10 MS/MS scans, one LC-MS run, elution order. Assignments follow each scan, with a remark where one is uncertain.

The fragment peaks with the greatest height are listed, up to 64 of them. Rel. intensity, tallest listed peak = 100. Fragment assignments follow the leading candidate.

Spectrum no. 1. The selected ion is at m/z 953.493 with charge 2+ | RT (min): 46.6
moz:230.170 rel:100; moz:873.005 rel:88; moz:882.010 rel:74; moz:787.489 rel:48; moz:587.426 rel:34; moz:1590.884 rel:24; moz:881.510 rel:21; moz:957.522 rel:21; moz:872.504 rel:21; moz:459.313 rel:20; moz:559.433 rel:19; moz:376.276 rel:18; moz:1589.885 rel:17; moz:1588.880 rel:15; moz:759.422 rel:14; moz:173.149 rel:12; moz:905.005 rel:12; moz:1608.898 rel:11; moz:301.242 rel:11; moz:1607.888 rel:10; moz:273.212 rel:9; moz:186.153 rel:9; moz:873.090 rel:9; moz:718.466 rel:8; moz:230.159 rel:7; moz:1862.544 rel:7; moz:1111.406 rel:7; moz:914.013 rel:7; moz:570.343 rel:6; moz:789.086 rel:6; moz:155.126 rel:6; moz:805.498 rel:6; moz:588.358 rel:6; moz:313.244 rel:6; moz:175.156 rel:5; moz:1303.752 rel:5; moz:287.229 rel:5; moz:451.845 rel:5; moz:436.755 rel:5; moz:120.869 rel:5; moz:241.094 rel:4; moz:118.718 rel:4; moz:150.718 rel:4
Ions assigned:
376.276 y1
587.426 b1
718.466 b2
805.498 b3
459.313 y2-CH4SO
588.358 y3-CH4SO
759.422 y5-CH4SO
787.489 b3-H2O
559.433 a1
230.170 whole tag
Best hit: (+229.16)-K(+229.16)MSPT(+79.97)GNEM(+15.99)K(+229.16)
Conf.: 70%
Competing matches: (+229.16)-K(+229.16)MS(+79.97)PTGNEM(+15.99)K(+229.16) (confidence 20%)
The fragments leave the site open.
Species: Homo sapiens

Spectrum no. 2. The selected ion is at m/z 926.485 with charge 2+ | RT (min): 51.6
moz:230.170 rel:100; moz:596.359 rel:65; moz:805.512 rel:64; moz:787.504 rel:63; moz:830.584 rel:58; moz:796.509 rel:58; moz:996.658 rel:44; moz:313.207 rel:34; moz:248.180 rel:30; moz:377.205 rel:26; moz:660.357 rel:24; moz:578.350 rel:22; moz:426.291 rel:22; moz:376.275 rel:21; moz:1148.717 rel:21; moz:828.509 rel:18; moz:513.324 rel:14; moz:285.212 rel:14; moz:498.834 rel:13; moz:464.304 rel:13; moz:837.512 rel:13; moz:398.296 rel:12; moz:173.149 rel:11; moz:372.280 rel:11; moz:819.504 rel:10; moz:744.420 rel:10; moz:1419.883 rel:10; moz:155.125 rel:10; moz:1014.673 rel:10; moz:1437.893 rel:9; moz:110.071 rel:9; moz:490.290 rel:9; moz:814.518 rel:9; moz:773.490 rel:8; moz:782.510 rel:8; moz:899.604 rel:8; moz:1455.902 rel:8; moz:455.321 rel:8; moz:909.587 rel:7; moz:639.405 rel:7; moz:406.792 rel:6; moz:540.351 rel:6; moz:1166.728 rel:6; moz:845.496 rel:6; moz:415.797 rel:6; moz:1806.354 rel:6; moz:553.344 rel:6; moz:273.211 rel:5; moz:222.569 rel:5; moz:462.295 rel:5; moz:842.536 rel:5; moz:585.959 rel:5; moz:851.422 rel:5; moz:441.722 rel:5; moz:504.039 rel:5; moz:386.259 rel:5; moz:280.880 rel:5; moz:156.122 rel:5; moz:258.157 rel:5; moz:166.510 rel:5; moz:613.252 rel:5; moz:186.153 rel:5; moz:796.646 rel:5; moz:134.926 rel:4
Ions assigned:
376.275 y1
830.584 y3
377.205 b1
490.290 b2
899.604 y4-H3PO4
996.658 y5-H3PO4
498.834 y5-H3PO4 2+
426.291 b2-CH4SO
513.324 b3-CH4SO
660.357 b4-H3PO4
462.295 a2
230.170 whole tag
Best hit: (+229.16)-M(+15.99)IST(+79.97)PS(+79.97)PK(+229.16)K(+229.16)
Conf.: 90%
Competing matches: (+229.16)-M(+15.99)IS(+79.97)TPS(+79.97)PK(+229.16)K(+229.16) (confidence 5%)
The fragments leave the site open.
Formula: C67[13C]12H139N14[15N]3O26P2S
Backbone bonds with an ion: 4 of 8
Species: Homo sapiens

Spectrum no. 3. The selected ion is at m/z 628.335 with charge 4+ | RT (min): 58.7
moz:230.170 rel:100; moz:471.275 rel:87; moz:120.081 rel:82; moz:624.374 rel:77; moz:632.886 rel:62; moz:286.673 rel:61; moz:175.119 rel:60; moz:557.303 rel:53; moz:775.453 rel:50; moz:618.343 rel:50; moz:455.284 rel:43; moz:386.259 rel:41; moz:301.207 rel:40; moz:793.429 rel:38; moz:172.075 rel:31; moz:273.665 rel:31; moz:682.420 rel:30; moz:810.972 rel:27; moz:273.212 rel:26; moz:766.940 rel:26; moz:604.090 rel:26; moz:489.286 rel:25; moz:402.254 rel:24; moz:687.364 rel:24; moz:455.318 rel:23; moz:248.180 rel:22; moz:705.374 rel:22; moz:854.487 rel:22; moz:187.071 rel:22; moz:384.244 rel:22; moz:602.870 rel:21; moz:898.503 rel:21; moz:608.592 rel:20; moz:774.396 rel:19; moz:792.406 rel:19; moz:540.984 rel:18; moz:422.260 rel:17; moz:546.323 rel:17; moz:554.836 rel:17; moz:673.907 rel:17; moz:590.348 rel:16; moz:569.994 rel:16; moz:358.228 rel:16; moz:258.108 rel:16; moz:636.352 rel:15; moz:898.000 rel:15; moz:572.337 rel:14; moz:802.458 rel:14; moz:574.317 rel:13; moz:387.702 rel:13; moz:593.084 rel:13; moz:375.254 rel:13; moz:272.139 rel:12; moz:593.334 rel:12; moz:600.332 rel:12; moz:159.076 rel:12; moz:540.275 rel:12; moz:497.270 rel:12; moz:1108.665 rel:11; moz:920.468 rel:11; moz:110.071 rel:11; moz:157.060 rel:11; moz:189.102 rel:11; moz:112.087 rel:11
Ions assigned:
175.119 y1
557.303 y5
632.886 y9 2+
422.260 y9 3+
682.420 y10 2+
455.284 y10 3+
775.453 y12 2+
810.972 y13 2+
540.984 y13 3+
854.487 y14 2+
569.994 y14 3+
301.207 b1
402.254 b2
489.286 b3
636.352 b4
540.275 y5-NH3
793.429 y7-NH3
624.374 y9-NH3 2+
673.907 y10-NH3 2+
766.940 y12-NH3 2+
802.458 y13-NH3 2+
384.244 b2-H2O
471.275 b3-H2O
618.343 b4-H2O
705.374 b5-H3PO4
792.406 b6-H3PO4
920.468 b8-H3PO4
273.212 a1
159.076 internal-SA
187.071 internal-GE
258.108 internal-AGE
455.318 internal-PK(+229.16)
112.087 R-NH3 immonium
120.081 F immonium
230.170 whole tag
Best hit: (+229.16)-ATSFS(+79.97)SAGEVPK(+229.16)PRPPSTR
Conf.: 80%
Competing matches: (+229.16)-ATSFSS(+79.97)AGEVPK(+229.16)PRPPSTR (confidence 10%); (+229.16)-ATS(+79.97)FSSAGEVPK(+229.16)PRPPSTR (confidence 5%)
The fragments leave the site open.
Species: Homo sapiens

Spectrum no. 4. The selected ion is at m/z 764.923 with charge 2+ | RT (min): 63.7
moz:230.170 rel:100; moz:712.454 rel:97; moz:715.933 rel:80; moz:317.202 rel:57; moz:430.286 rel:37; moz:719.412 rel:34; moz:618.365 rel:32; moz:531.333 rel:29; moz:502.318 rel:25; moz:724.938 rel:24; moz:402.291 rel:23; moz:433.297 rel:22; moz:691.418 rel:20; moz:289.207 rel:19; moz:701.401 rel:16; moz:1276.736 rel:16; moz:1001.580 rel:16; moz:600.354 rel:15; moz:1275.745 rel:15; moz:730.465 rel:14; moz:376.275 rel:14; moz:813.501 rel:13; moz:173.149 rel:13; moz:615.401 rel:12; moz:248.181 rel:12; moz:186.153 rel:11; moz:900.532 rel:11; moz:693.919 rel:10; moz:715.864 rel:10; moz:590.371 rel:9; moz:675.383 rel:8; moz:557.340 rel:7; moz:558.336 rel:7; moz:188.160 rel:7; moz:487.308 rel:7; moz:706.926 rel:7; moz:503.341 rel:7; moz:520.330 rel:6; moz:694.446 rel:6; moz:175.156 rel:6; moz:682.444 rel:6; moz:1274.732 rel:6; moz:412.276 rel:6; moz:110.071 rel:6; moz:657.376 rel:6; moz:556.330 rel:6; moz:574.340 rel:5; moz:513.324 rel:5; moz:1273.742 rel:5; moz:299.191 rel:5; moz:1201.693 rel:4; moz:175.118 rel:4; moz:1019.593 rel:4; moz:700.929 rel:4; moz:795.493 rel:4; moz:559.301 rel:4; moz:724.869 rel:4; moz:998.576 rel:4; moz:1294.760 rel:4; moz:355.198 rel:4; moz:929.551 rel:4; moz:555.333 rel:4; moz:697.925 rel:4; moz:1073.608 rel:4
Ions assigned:
376.275 y1
433.297 y2
317.202 b1
430.286 b2
531.333 b3
618.365 b4
719.412 b5
929.551 b7
502.318 y3-H3PO4
615.401 y4-H3PO4
712.454 y5-H3PO4
813.501 y6-H3PO4
900.532 y7-H3PO4
1001.580 y8-H3PO4
412.276 b2-H2O
513.324 b3-H2O
600.354 b4-H2O
701.401 b5-H2O
998.576 b8-H3PO4
289.207 a1
402.291 a2
503.341 a3
590.371 a4
691.418 a5
715.933 parent-H3PO4 2+
230.170 whole tag
Best hit: (+229.16)-SITSTPLS(+79.97)GK(+229.16)
Conf.: 99%
Formula: C58[13C]8H116N13[15N]2O23P
Backbone bonds with an ion: 8 of 9
Species: Homo sapiens

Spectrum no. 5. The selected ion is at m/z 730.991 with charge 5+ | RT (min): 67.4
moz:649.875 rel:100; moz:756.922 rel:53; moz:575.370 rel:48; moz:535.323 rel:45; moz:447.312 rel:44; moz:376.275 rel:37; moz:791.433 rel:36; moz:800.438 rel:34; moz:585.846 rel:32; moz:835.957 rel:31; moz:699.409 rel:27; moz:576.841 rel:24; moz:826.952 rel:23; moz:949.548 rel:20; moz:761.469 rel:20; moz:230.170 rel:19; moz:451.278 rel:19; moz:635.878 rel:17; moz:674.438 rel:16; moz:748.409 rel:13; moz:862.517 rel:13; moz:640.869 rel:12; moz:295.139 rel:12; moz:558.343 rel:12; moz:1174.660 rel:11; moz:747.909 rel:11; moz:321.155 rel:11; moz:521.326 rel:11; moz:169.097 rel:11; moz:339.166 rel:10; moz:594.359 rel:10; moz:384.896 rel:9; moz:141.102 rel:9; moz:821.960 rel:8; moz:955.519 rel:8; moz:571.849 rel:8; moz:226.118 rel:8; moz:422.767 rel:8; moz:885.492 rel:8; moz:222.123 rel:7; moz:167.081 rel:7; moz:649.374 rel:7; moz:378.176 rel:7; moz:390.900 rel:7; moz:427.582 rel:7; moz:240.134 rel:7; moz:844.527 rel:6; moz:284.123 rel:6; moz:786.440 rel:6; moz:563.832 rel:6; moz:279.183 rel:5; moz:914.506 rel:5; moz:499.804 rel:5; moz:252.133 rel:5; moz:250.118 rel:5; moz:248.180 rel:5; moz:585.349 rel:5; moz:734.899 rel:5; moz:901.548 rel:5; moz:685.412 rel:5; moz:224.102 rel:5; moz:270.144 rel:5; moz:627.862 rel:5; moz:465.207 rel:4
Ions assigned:
376.275 y1
447.312 y2
575.370 y3
674.438 y4
761.469 y5
862.517 y6
949.548 y7
1174.660 y9
844.527 b3
422.767 b3 2+
901.548 b4
451.278 b4 2+
499.804 b5 2+
535.323 b6 2+
585.846 b7 2+
649.875 b8 2+
699.409 b9 2+
756.922 b10 2+
800.438 b11 2+
835.957 b12 2+
885.492 b13 2+
558.343 y3-NH3
576.841 b7-H2O 2+
640.869 b8-H2O 2+
748.409 b10-NH3 2+
791.433 b11-H2O 2+
826.952 b12-H2O 2+
955.519 b15-H3PO4 2+
141.102 internal-PA-CO
169.097 internal-PA
226.118 internal-PQ
252.133 internal-PAT-H2O
270.144 internal-PAT
284.123 internal-EGP
230.170 whole tag
Best hit: (+229.16)-K(+229.16)QEGPATQVDSAVGT(+79.97)LPATSPQSTSVQAK(+229.16)
Conf.: 50%
Competing matches: (+229.16)-K(+229.16)QEGPATQVDSAVGTLPATS(+79.97)PQSTSVQAK(+229.16) (confidence 35%); (+229.16)-K(+229.16)QEGPATQVDSAVGTLPAT(+79.97)SPQSTSVQAK(+229.16) (confidence 5%)
The fragments leave the site open.
Species: Homo sapiens

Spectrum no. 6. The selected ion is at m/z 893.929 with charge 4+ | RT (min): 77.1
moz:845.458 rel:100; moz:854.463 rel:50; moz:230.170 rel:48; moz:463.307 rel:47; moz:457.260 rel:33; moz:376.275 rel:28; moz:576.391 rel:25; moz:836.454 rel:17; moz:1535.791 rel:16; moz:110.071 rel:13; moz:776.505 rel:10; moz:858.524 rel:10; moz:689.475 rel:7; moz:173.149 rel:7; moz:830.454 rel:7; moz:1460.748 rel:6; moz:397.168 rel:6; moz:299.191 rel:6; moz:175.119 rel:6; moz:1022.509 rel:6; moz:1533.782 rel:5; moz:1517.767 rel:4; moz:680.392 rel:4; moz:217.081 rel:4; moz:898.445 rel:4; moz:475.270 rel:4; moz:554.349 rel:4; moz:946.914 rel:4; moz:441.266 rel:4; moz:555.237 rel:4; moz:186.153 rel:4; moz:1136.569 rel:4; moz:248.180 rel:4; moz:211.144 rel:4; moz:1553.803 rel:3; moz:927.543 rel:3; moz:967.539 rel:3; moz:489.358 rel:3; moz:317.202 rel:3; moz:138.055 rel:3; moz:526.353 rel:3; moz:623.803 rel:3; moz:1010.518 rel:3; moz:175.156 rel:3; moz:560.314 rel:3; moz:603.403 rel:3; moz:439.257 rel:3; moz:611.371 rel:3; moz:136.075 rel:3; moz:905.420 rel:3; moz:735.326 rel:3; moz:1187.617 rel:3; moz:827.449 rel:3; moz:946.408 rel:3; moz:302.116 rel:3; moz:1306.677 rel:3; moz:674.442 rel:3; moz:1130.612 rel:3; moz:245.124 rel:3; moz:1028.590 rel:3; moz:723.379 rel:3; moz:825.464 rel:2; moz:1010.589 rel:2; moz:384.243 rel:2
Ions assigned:
376.275 y1
463.307 y2
576.391 y3
689.475 y4
776.505 y5
680.392 y15 3+
317.202 b1
555.237 b3
946.408 b12 2+
457.260 b3-H3PO4
735.326 b5-H2O
898.445 b7-H3PO4
230.170 whole tag
946.914 b12 2+ isotope
Best hit: (+229.16)-SGT(+79.97)PTQDEM(+15.99)M(+15.99)DK(+229.16)PTSSSVDTMSLLSK(+229.16)
Conf.: 75%
Competing matches: (+229.16)-S(+79.97)GTPTQDEM(+15.99)M(+15.99)DK(+229.16)PTSSSVDTMSLLSK(+229.16) (confidence 10%); none of these (confidence 15%)
The fragments leave the site open.
Species: Homo sapiens

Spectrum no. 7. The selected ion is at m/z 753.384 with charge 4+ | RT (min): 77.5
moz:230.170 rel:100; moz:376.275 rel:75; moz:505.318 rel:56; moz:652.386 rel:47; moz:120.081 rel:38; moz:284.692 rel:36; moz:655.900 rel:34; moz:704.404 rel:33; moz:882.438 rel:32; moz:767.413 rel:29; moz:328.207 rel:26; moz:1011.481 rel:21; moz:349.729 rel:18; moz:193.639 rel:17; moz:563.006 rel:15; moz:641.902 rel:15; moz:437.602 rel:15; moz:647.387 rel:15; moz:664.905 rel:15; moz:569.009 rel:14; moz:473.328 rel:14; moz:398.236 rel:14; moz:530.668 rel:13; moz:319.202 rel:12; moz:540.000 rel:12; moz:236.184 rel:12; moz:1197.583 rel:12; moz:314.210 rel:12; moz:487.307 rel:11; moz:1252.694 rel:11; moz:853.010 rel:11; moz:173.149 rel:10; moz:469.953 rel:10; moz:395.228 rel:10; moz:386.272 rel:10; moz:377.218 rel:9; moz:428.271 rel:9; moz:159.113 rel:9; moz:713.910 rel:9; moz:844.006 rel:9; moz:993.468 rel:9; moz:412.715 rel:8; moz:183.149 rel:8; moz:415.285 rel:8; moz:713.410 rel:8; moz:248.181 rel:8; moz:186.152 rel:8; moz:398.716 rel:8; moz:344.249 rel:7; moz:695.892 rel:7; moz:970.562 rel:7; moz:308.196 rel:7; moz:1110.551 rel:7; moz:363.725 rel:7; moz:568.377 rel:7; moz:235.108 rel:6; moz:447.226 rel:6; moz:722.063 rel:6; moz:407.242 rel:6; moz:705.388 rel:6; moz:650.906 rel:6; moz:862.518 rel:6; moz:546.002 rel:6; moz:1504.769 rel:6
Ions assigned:
376.275 y1
505.318 y2
652.386 y3
767.413 y4
882.438 y5
1011.481 y6
1110.551 y7
1197.583 y8
1504.769 y11
386.272 b1
193.639 b1 2+
412.715 b5 2+
487.307 y2-H2O
993.468 y6-H2O
568.377 b3-H3PO4
284.692 b3-H3PO4 2+
328.207 b4-H3PO4 2+
363.725 b5-H3PO4 2+
447.226 b6-H3PO4 2+
308.196 internal-PPL
395.228 internal-PPLS
415.285 internal-GK(+229.16)
120.081 F immonium
230.170 whole tag
Best hit: (+229.16)-RLS(+79.97)SAS(+79.97)TGK(+229.16)PPLSVEDDFEK(+229.16)
Conf.: 45%
Competing matches: (+229.16)-RLS(+79.97)SAST(+79.97)GK(+229.16)PPLSVEDDFEK(+229.16) (confidence 35%); (+229.16)-RLS(+79.97)SASTGK(+229.16)PPLS(+79.97)VEDDFEK(+229.16) (confidence 15%)
The fragments leave the site open.

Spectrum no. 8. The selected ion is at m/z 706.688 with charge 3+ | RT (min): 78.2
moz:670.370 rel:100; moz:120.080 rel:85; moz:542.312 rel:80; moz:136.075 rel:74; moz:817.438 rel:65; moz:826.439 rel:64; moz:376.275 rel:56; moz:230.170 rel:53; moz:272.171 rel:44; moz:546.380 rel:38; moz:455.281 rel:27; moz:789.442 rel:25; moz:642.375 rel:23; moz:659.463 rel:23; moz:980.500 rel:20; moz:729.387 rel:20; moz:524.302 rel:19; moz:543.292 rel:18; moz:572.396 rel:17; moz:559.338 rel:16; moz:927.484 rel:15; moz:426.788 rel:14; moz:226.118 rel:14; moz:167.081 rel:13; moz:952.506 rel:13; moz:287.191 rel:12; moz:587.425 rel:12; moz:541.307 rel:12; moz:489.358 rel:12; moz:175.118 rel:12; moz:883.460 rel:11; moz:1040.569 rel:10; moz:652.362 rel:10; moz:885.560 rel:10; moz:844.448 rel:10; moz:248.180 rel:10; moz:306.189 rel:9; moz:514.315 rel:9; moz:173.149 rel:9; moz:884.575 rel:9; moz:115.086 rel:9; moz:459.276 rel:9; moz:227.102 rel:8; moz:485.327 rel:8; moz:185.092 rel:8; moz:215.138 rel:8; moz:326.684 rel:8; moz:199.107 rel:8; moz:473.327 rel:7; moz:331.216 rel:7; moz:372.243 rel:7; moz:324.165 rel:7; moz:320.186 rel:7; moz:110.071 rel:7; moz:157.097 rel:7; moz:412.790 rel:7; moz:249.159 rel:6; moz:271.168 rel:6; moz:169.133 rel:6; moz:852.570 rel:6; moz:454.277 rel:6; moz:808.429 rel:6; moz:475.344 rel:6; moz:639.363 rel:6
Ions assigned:
175.118 y1
272.171 y2
287.191 b1
455.281 b3
542.312 b4
670.370 b5
817.438 b6
980.500 b7
454.277 y4-H3PO4
541.307 y5-H3PO4
729.387 y7-H3PO4
826.439 y8-H3PO4
927.484 y9-H3PO4
1040.569 y10-H3PO4
524.302 b4-H2O
652.362 b5-H2O
514.315 a4
642.375 a5
789.442 a6
952.506 a7
157.097 internal-PS-CO
167.081 internal-PS-H2O
185.092 internal-PS
199.107 internal-TP
215.138 internal-IT
120.080 F immonium
136.075 Y immonium
230.170 whole tag
Best hit: (+229.16)-GPASQFYITPSTSLS(+79.97)PR
Conf.: 95%
Formula: C89[13C]4H146N22[15N]O31P
Backbone bonds with an ion: 8 of 16
Species: Homo sapiens

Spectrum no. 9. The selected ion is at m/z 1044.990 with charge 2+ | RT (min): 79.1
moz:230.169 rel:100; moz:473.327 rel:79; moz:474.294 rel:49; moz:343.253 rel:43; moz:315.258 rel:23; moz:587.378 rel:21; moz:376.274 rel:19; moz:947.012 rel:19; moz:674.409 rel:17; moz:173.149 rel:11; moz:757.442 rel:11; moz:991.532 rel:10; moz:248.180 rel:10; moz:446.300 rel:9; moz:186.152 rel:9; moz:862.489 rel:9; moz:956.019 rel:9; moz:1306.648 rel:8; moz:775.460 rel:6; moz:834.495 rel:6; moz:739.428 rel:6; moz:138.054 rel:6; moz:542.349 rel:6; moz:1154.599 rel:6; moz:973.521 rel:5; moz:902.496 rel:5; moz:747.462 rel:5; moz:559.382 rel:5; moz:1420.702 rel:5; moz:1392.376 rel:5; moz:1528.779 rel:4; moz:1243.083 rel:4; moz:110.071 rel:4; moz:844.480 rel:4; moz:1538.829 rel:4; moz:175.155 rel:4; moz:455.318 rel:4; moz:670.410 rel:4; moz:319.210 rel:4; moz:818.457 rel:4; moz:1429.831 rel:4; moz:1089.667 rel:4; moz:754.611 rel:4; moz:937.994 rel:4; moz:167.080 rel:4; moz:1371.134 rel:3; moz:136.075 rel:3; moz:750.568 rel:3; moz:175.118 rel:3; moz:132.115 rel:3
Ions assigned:
376.274 y1
473.327 y2
343.253 b1
474.294 b2
587.378 b3
674.409 b4
775.460 b5
862.489 b6
991.532 b7
1154.599 b8
455.318 y2-H2O
542.349 y3-H3PO4
670.410 y4-H3PO4
757.442 b5-H2O
844.480 b6-H2O
973.521 b7-H2O
315.258 a1
446.300 a2
559.382 a3
747.462 a5
834.495 a6
136.075 Y immonium
230.169 whole tag
Best hit: (+229.16)-LMLSTSEYS(+79.97)QS(+79.97)PK(+229.16)
Conf.: 95%
Formula: C79[13C]8H145N17[15N]2O33P2S
Backbone bonds with an ion: 10 of 12
Species: Homo sapiens

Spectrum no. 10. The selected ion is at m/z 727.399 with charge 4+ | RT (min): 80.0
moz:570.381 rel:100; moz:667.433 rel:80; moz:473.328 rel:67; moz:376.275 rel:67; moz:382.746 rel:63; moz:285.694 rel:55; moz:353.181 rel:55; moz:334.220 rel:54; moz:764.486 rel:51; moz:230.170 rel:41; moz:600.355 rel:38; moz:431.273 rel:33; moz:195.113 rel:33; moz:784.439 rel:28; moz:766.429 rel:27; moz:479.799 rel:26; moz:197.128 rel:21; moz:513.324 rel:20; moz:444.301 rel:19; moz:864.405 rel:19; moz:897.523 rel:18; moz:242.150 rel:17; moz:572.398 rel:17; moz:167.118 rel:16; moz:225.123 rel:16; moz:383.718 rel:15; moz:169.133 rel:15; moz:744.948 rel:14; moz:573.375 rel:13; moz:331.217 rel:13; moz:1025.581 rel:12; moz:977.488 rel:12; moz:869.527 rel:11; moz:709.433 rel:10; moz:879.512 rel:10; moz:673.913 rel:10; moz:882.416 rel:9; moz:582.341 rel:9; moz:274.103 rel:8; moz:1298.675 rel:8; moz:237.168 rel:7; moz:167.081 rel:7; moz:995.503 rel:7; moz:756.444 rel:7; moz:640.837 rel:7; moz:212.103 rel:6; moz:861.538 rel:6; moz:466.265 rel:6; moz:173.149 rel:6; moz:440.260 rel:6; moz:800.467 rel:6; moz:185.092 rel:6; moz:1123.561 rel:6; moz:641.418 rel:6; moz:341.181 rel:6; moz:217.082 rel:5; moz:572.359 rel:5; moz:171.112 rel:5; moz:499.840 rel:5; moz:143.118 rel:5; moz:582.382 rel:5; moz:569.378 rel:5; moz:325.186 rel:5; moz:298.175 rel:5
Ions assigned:
376.275 y1
473.328 y2
237.168 y2 2+
570.381 y3
285.694 y3 2+
667.433 y4
334.220 y4 2+
764.486 y5
382.746 y5 2+
861.538 y6
431.273 y6 2+
479.799 y7 2+
331.217 b1
444.301 b2
882.416 b6
995.503 b7
1123.561 b8
513.324 b3-H3PO4
600.355 b4-H3PO4
784.439 b6-H3PO4
864.405 b6-H2O
897.523 b7-H3PO4
977.488 b7-H2O
1025.581 b8-H3PO4
1298.675 b11-H3PO4
143.118 internal-GI-CO
167.081 internal-SP-H2O
167.118 internal-PP-CO
169.133 internal-PV-CO
171.112 internal-GI
185.092 internal-SP
195.113 internal-PP
197.128 internal-PV
217.082 internal-TD
242.150 internal-LQ
274.103 internal-TDG
298.175 internal-PSL
341.181 internal-AATP
230.170 whole tag
Best hit: (+229.16)-TLS(+79.97)SPSLQTDGIAATPVPPPPPPK(+229.16)
Conf.: 50%
Competing matches: (+229.16)-TLSS(+79.97)PSLQTDGIAATPVPPPPPPK(+229.16) (confidence 45%)
The fragments leave the site open.
Species: Homo sapiens

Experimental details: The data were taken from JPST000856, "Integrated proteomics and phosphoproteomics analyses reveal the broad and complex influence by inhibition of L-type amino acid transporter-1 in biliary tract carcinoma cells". The sample was prepared from Homo sapiens. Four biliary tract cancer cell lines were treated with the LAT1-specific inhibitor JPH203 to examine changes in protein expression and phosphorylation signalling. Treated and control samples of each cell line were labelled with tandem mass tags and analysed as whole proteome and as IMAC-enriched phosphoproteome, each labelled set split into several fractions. Sample conditions: strain: HuCCT1; material: biliary tract cancer cells; extract: IMAC phosphopeptide enrichment. Enzyme used for proteolysis: trypsin. Measured on Q Exactive.